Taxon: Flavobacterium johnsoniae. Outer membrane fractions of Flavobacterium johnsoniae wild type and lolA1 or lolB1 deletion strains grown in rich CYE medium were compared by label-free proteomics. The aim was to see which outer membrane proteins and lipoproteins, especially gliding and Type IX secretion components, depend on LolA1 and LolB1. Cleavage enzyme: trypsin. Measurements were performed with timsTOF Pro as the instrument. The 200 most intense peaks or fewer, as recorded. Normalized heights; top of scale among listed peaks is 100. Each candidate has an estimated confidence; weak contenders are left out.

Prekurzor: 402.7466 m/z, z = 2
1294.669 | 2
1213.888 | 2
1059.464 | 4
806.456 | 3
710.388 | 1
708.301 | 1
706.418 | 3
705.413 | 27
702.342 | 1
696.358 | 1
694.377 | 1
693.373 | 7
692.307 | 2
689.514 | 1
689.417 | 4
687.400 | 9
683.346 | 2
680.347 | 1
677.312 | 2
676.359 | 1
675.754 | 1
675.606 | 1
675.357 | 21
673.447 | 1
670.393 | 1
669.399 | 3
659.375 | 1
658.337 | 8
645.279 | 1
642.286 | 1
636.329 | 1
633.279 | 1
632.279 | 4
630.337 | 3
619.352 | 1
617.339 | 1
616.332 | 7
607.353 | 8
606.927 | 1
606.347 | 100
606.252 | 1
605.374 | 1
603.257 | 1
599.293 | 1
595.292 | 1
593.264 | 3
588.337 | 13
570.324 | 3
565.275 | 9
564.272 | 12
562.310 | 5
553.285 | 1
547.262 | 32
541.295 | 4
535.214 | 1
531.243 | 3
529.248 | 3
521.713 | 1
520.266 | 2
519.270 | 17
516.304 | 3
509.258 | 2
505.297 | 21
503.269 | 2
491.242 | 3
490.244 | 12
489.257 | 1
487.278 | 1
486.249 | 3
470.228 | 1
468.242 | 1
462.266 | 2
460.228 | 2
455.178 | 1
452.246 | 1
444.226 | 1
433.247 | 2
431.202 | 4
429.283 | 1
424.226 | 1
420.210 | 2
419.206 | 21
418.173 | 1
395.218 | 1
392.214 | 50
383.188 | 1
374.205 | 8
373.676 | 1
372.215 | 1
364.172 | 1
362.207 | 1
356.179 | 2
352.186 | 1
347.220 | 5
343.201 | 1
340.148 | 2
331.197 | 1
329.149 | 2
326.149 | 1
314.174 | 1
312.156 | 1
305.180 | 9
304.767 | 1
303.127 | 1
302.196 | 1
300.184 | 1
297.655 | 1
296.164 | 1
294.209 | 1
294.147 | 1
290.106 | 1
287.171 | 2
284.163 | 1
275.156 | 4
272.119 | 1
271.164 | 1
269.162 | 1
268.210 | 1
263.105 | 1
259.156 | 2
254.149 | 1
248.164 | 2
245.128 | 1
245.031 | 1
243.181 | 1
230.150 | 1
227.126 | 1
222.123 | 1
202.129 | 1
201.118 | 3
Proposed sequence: VVTLSGTK, probability 99%
Bonds covered: 6 of 7
Source protein: Uncharacterized conserved protein (SAMN05444388_11022, A0A1M5SJA8)
Residues: 248-255
Neutral mass: 803.479 Da
Residues whose order the peaks leave open: T7-K8
Peak labels:
m/z 248.164: y2
m/z 305.180: y3
m/z 392.214: y4
m/z 505.297: y5
m/z 606.347: y6
m/z 705.413: y7
m/z 230.150: y2-H2O
m/z 287.171: y3-H2O
m/z 374.205: y4-H2O
m/z 588.337: y6-H2O
m/z 687.400: y7-H2O
m/z 607.353: y6+i
m/z 706.418: y7+i